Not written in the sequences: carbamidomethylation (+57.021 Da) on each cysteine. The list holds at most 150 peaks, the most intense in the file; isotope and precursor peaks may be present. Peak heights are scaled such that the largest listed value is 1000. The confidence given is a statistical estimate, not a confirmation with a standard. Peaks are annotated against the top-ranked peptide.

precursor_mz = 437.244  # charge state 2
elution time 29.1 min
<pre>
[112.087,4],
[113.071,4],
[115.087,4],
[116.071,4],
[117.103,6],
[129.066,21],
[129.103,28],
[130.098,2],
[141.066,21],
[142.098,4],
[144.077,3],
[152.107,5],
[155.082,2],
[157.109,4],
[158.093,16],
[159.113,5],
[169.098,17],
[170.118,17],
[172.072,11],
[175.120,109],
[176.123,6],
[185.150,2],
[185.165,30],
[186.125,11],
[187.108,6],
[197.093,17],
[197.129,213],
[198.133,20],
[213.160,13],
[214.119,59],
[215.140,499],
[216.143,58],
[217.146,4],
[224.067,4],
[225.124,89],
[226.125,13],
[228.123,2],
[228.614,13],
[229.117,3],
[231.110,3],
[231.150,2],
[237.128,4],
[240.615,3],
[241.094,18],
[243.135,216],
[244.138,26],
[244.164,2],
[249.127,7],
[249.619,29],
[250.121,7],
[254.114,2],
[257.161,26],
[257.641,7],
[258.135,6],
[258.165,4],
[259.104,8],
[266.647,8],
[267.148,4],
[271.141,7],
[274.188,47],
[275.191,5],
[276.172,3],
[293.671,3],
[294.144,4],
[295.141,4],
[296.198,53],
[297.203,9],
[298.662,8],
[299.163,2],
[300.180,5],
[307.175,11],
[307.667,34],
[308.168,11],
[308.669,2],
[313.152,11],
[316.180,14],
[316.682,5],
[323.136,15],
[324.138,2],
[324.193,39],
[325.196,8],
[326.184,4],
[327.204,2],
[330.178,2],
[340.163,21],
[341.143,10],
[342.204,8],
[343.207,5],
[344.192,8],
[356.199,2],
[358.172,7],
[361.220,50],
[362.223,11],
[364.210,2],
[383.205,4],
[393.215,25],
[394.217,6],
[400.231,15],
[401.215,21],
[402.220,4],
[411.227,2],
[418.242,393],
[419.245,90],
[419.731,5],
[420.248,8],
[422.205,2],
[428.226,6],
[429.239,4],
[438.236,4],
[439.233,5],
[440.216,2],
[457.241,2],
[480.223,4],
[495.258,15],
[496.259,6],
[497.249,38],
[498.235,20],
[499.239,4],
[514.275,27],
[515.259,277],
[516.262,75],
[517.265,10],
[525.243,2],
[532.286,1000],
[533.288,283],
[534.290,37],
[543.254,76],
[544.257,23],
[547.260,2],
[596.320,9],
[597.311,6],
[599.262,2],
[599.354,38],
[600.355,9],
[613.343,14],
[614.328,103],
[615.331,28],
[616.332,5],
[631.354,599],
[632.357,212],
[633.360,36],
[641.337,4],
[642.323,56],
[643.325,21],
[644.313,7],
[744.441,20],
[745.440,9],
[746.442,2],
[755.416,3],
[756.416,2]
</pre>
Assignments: 175.120: y1+, 274.188: y2+, 361.220: y3+, 418.242: y4+, 532.286: y5+, 266.647: y5++, 631.354: y6+, 316.180: y6++, 744.441: y7+, 243.135: b2+, 342.204: b3+, 157.109: y1-H2O+, 158.093: y1-NH3+, 257.161: y2-NH3+, 344.192: y3-NH3+, 400.231: y4-H2O+, 401.215: y4-NH3+, 514.275: y5-H2O+, 515.259: y5-NH3+, 257.641: y5-H2O++, 258.135: y5-NH3++, 613.343: y6-H2O+, 614.328: y6-NH3+, 307.175: y6-H2O++, 307.667: y6-NH3++, 364.210: y7-NH3++, 225.124: b2-H2O+, 324.193: b3-H2O+, 495.258: b5-H2O+, 215.140: a2+, 144.077: int. NG-CO, 159.113: int. SV-CO, 169.098: int. SV-H2O, 172.072: int. NG, 185.165: int. LV-CO, 186.125: int. VN-CO, 187.108: int. SV, 213.160: int. LV, 214.119: int. VN, 241.094: int. NGS-H2O, 259.104: int. NGS, 271.141: int. VNG, 327.204: int. LVN, 358.172: int. VNGS, 112.087: immonium R-NH3, 176.123: y1+ isotope, 216.143: a2+ isotope, 217.146: a2+ 2nd isotope, 226.125: b2-H2O+ isotope, 244.138: b2+ isotope, 258.165: y2-NH3+ isotope, 267.148: y5++ isotope, 275.191: y2+ isotope, 308.168: y6-NH3++ isotope, 308.669: y6-NH3++ 2nd isotope, 316.682: y6++ isotope, 325.196: b3-H2O+ isotope, 362.223: y3+ isotope, 402.220: y4-NH3+ isotope, 419.245: y4+ isotope, 420.248: y4+ 2nd isotope, 496.259: b5-H2O+ isotope, 516.262: y5-NH3+ isotope, 517.265: y5-NH3+ 2nd isotope, 533.288: y5+ isotope, 534.290: y5+ 2nd isotope, 615.331: y6-NH3+ isotope, 616.332: y6-NH3+ 2nd isotope, 632.357: y6+ isotope, 633.360: y6+ 2nd isotope, 745.440: y7+ isotope, 746.442: y7+ 2nd isotope
Call: ELVNGSVR
Certainty: 99%
Theoretical neutral mass: 872.4716 Da
Intensity explained: 83%
Bond coverage: 7 of 7
Order not shown by the fragments: none

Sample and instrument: This sample is of Homo sapiens origin. Proteins were cut into peptides with trypsin. Precursor fragmentation: HCD.